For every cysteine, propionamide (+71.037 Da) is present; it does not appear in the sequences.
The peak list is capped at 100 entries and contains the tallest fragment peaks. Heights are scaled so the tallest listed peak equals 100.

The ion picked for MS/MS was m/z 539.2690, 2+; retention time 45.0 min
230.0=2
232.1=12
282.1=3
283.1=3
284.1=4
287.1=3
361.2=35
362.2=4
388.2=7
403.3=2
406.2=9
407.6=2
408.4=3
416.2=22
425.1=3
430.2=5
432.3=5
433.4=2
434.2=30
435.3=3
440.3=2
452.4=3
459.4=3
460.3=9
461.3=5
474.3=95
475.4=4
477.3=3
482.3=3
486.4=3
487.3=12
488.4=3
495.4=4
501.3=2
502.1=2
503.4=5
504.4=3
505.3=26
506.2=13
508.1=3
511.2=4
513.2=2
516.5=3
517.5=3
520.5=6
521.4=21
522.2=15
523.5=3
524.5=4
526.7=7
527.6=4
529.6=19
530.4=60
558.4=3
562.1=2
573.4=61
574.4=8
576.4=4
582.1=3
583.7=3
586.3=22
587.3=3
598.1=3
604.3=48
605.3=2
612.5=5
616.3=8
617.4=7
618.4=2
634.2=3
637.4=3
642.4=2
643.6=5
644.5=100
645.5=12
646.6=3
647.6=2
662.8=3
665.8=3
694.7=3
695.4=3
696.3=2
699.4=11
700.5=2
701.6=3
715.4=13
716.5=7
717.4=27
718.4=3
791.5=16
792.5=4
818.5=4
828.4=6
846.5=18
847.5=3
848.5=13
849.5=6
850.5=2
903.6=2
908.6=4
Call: GGDGFAVLEGR
Certainty: near certain
Theoretical neutral mass: 1076.5251 Da; Error: -1.5 ppm; Explained intensity: 69%; Bonds covered: 7 of 10; Measured neutral mass: 1076.523 Da
Fragment assignments:
644.5 y(6)
474.3 y(4)
573.4 y(5)
530.4 precursor-H2O^2+
604.3 b(7)
361.2 y(3)
434.2 b(5)
717.4 b(8)
505.3 b(6)
586.3 b(7)-H2O
416.2 b(5)-H2O
846.5 b(9)
791.5 y(7)
848.5 y(8)
232.1 y(2)
645.5 y(6) isotope
487.3 b(6)-H2O
699.4 b(8)-H2O
406.2 a(5)
574.4 y(5) isotope
849.5 y(8) isotope
828.4 b(9)-H2O
475.4 y(4) isotope
362.2 y(3) isotope
792.5 y(7) isotope
287.1 b(4)
718.4 b(8) isotope
847.5 b(9) isotope
435.3 b(5) isotope
587.3 b(7)-H2O isotope
488.4 b(6)-H2O isotope
605.3 b(7) isotope
700.5 b(8)-H2O isotope

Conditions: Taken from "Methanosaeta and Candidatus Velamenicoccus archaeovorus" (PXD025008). The sample: run type: fraction series; organism: Methanosaeta and Candidatus Velamenicoccus archaeovorus (enrichment culture); material: cells; medium: methanogenic medium with limonene as carbon source; extract: 10 000 S pellet (10kS cells); fraction: gel slice 10. Proteins were proteolysed with trypsin. Setup: LTQ Orbitrap Velos, CID. Expect fragment mass errors of up to 0.5 m/z.